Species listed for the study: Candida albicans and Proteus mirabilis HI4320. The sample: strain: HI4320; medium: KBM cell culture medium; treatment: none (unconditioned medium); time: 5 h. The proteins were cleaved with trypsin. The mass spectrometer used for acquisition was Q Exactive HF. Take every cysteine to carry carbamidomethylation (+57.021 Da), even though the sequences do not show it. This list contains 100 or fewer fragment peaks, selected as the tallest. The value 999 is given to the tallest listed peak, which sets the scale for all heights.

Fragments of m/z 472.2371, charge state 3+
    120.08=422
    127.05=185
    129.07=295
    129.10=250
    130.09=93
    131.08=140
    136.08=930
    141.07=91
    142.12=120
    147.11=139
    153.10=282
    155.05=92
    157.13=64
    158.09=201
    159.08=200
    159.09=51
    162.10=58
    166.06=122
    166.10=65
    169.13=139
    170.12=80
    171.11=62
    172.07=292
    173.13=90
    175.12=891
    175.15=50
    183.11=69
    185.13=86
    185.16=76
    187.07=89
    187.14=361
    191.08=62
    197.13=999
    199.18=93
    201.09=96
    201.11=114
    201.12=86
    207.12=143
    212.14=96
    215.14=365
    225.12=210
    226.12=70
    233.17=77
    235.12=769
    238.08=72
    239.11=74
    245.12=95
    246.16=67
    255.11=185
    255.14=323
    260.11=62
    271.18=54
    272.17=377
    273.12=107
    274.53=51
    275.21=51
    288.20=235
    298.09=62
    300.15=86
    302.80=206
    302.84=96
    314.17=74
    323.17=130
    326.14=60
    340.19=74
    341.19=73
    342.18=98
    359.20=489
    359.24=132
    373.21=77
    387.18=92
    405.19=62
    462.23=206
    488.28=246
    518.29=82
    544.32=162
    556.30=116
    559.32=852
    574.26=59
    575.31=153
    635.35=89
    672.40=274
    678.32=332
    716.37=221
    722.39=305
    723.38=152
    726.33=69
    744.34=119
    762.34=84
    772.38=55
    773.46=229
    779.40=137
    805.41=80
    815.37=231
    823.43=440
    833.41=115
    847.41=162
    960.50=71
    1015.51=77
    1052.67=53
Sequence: EIDPHTSYLSPR
Posterior probability: 0.99
Lower-ranked matches: none in contention
PTMs: none
Chemical formula: C62H95N17O21
Calculated mass: 1413.6888 Da
Share of listed intensity explained: 28%
Source protein: Tail-specific protease (C-terminal-processing peptidase) (prc, B4ETI8)
Position in protein: 226-237
Organism: Proteus mirabilis
Order not shown by the fragments: E1-P4, Y8-L9
Marked peaks: imm(Y) = 136.08 | y1-NH3 = 158.09 | y1 = 175.12 | a2 = 215.14 | b2-H2O = 225.12 | y2-NH3 = 255.14 | y2 = 272.17 | y3-H2O = 341.19 | y3-NH3 = 342.18 | y3 = 359.20 | b5-H2O = 574.26 | y5 = 635.35 | y6 = 722.39 | b7-H2O = 762.34 | y7-H2O = 805.41 | y7 = 823.43 | y8 = 960.50